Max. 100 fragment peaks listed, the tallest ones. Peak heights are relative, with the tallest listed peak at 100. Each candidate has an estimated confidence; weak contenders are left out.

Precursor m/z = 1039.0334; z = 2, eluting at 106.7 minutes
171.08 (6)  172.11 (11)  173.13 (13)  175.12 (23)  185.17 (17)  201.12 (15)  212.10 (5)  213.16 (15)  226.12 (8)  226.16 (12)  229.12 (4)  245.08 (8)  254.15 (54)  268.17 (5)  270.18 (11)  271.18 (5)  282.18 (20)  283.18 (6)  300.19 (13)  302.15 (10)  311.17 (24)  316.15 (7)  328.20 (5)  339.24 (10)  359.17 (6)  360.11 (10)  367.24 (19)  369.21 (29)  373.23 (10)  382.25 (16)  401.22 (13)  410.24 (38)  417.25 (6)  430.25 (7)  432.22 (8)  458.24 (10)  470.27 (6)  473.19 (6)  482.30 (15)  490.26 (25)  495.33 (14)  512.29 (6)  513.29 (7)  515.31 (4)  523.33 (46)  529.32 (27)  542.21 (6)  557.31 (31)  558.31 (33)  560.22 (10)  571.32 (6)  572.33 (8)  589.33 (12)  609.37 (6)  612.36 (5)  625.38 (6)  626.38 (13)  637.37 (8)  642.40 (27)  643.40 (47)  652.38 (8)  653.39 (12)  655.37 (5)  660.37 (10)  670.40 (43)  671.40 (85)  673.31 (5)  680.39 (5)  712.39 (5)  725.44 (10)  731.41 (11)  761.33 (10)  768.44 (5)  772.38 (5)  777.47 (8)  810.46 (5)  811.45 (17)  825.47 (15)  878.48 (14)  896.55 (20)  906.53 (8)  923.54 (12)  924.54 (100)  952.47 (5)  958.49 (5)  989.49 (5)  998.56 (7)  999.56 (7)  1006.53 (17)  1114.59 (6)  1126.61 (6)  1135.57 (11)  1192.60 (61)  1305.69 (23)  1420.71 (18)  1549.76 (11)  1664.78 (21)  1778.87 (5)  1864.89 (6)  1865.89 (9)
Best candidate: VLSIDEDIGEQFAAVSLDR, 0.99
Mods: none | Calculated mass: 2076.0375 Da | Explained intensity: 25% | Bond coverage: 16 of 18 | Source protein: Laminin subunit alpha-5 (LAMA5, O15230) | Position in protein: 2817-2835 | Taxon: Homo sapiens | Neutral mass: 2076.052 Da | Specificity: one end was not made by the enzyme
Explained peaks: 175.12 y(1), 185.17 a(2), 213.16 b(2), 282.18 b(3)-H2O, 300.19 b(3), 316.15 internal-SID, 360.11 internal-DED, 473.19 internal-IDED, 490.26 y(4), 571.32 y(5)-H2O, 589.33 y(5), 660.37 y(6), 731.41 y(7), 772.38 b(7), 878.48 y(8), 989.49 y(18)²⁺, 1006.53 y(9), 1135.57 y(10), 1192.60 y(11), 1305.69 y(12), 1420.71 y(13), 1549.76 y(14), 1664.78 y(15), 1864.89 y(17), 1865.89 y(17) 13C

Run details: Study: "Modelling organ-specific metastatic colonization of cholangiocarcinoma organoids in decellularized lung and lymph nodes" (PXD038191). The sample was obtained from Homo sapiens. Decellularized scaffolds homogenized, reduced, alkylated, PNGase F and trypsin digested, C18 stage-tip desalted; nanoLC 90 min gradient, Orbitrap Fusion Lumos, HCD data-dependent acquisition, label-free. Sample details: material: decellularized lung tissue. For digestion, trypsin was used. Spectra were recorded on Orbitrap Fusion Lumos using HCD fragmentation.